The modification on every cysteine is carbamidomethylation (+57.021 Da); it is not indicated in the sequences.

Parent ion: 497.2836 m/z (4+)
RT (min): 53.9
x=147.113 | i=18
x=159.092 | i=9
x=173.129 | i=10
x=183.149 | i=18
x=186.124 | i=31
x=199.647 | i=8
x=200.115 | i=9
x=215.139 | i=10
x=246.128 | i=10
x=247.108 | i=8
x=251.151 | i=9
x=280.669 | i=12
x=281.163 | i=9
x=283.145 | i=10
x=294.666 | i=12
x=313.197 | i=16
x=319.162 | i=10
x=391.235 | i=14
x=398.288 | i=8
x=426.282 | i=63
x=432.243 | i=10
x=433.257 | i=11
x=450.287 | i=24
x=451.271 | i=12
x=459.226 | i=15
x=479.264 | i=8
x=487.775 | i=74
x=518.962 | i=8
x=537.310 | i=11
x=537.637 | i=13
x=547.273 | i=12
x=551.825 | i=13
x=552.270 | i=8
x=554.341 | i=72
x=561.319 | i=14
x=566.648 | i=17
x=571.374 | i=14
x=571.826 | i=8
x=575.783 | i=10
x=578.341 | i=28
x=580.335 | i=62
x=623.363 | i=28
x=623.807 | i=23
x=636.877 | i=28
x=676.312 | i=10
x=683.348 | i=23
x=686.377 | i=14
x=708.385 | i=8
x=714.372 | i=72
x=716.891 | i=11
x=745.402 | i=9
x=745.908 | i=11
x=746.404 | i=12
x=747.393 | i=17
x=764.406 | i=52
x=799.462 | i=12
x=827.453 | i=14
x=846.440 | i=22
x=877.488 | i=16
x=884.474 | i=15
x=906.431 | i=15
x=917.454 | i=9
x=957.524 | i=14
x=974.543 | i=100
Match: [Carbamyl]-RLIAGCIGKPLGEQFRK
Est. probability: 0.99
Chemical formula: C87H148N28O23S; Calculated monoisotopic mass: 1985.0993 Da; Mass error: +3.0 ppm; Backbone bonds with an ion: 14 of 16; Source protein: Exportin-5 (XPO5, Q9HAV4); Location: 1152-1168; Organism: Homo sapiens; Observed mass: 1985.105 Da
Interpreted peaks:
974.543 y(8)
487.775 y(8)++
714.372 b(6)
554.341 b(5)
426.282 b(3)
580.335 y(10)++
764.406 y(6)
186.124 internal GK
578.341 y(4)
636.877 y(11)++
450.287 y(3)
147.113 y(1)
313.197 b(2)
877.488 y(7)
884.474 b(8)
957.524 y(8)-NH3
686.377 a(6)
561.319 y(4)-NH3
827.453 b(7)
551.825 y(9)++
799.462 a(7)
746.404 y(6)-H2O
716.891 y(12)++
433.257 y(3)-NH3
745.908 y(13)++ 13C
537.310 b(5)-NH3
745.402 y(13)++
281.163 y(4)-NH3++
200.115 b(1)
571.826 y(10)-NH3++
479.264 y(8)-NH3++
398.288 a(3)
708.385 y(12)-NH3++

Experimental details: The sample is from Homo sapiens. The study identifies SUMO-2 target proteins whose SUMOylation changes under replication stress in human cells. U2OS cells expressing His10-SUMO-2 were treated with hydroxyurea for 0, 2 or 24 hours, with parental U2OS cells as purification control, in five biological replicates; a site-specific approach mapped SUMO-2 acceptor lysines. The enzyme used for digestion was trypsin. Fragmentation by HCD.